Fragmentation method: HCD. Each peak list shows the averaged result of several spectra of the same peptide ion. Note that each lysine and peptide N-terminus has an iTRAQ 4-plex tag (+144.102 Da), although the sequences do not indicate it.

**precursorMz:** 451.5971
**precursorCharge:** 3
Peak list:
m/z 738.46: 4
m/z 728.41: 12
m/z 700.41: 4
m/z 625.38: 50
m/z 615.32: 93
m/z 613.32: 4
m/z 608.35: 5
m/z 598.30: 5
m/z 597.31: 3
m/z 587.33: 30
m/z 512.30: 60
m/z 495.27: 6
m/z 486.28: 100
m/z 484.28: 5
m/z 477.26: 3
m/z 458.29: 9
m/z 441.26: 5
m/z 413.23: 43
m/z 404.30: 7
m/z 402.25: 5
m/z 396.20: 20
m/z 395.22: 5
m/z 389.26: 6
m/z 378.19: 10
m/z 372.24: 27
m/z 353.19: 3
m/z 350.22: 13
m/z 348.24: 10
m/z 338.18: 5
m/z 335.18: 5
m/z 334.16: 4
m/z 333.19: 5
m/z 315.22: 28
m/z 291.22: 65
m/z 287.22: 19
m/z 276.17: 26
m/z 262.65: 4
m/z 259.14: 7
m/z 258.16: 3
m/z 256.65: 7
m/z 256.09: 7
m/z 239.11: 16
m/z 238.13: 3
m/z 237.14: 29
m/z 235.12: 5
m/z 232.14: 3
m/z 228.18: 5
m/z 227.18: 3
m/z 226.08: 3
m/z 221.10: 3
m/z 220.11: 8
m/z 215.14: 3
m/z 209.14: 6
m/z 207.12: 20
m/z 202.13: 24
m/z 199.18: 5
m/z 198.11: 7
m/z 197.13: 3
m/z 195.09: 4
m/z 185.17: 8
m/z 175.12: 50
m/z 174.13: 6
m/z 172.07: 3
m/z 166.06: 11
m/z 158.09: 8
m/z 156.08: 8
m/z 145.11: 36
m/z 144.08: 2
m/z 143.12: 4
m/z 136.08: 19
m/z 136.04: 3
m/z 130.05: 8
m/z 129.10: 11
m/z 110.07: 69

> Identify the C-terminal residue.
Arginine, symbol R.

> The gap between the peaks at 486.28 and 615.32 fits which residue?
The two peaks differ by 129.04; this matches glutamate (E), residue mass 129.04.

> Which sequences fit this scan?
GIGNEIIVHTR - 99%

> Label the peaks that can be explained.
immonium H = 110.07 | int GN-CO = 144.08 | tag ion = 145.11 | y(1)-NH3 = 158.09 | int GN = 172.07 | a(1) = 174.13 | y(1) = 175.12 | y(3)-H2O++ = 198.11 | int II-CO = 199.18 | b(1) = 202.13 | y(3)++ = 207.12 | int VH-CO = 209.14 | int HT-H2O = 221.10 | int II = 227.18 | int VH = 237.14 | int HT = 239.11 | y(4)++ = 256.65 | y(2)-H2O = 258.16 | y(2)-NH3 = 259.14 | y(2) = 276.17 | a(2) = 287.22 | b(2) = 315.22 | int VHT = 338.18 | int IVH = 350.22 | b(3) = 372.24 | y(3)-H2O = 395.22 | y(3)-NH3 = 396.20 | y(3) = 413.23 | a(4) = 458.29 | b(4) = 486.28 | y(4)-NH3 = 495.27 | y(4) = 512.30 | a(5) = 587.33 | b(5)-H2O = 597.31 | b(5)-NH3 = 598.30 | y(5)-NH3 = 608.35 | b(5) = 615.32 | y(5) = 625.38 | a(6) = 700.41 | b(6) = 728.41 | y(6) = 738.46

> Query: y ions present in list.
y1, y2, y3, y4, y5 and y6.

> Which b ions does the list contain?
b1, b2, b3, b4, b5 and b6.